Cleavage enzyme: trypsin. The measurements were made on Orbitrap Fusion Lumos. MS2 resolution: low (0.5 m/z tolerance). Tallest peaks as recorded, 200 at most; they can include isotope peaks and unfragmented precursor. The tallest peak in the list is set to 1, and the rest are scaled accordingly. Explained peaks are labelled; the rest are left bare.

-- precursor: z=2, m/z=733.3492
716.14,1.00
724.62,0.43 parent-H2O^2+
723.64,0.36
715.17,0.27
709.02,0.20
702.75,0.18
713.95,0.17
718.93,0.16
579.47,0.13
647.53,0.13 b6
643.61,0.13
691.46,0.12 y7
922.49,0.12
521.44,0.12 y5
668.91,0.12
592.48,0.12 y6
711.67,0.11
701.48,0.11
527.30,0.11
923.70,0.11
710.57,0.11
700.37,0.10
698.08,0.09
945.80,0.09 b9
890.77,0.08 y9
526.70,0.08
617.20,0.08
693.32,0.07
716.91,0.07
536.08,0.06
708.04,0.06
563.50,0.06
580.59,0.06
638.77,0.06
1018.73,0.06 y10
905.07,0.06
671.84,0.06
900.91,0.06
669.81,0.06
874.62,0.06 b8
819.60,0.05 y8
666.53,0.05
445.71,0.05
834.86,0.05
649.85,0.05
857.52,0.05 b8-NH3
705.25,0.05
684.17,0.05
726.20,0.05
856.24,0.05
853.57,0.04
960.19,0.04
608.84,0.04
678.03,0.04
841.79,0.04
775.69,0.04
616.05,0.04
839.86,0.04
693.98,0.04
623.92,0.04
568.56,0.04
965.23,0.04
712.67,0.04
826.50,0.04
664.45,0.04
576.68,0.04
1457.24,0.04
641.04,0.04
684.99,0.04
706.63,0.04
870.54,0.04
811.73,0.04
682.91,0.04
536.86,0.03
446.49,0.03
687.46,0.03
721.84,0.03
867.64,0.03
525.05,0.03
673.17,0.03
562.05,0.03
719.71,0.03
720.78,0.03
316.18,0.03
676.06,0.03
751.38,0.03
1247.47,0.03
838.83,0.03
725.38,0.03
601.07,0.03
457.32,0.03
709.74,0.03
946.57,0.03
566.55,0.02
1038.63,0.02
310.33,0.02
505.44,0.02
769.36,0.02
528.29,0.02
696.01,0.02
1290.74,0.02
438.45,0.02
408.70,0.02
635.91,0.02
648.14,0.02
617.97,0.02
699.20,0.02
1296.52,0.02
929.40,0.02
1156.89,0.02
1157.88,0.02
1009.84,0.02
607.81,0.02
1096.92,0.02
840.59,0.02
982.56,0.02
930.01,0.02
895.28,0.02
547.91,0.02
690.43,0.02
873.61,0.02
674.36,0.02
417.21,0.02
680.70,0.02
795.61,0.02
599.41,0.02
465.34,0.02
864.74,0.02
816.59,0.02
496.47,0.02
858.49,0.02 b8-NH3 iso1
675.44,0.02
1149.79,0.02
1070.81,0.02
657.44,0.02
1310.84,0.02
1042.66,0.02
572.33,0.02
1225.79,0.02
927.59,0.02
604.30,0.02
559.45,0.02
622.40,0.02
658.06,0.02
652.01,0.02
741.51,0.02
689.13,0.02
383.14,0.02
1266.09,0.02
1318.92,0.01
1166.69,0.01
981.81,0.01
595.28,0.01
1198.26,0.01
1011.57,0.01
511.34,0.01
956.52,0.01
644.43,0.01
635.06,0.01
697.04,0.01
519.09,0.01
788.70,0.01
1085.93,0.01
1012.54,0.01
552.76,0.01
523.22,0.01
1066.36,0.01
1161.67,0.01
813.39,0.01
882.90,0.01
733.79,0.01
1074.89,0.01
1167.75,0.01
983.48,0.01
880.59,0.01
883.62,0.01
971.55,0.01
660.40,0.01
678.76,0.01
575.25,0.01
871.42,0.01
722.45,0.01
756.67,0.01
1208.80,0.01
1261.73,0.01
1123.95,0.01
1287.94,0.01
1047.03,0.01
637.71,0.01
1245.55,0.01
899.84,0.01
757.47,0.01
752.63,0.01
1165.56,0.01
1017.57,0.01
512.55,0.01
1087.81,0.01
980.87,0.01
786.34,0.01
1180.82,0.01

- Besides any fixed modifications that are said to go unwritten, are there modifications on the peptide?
  Yes (oxidation on M4 and oxidation on M11).

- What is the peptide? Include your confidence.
  * TAQM[Oxidation]QAQVAGM[Oxidation]AAR (99%)

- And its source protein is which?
  UEV domain-containing protein (SELMODRAFT_138144, D8TEQ5), residues 398 to 411 (not unique: other genes encoding it, 1).

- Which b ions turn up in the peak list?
  b6, b8 and b9.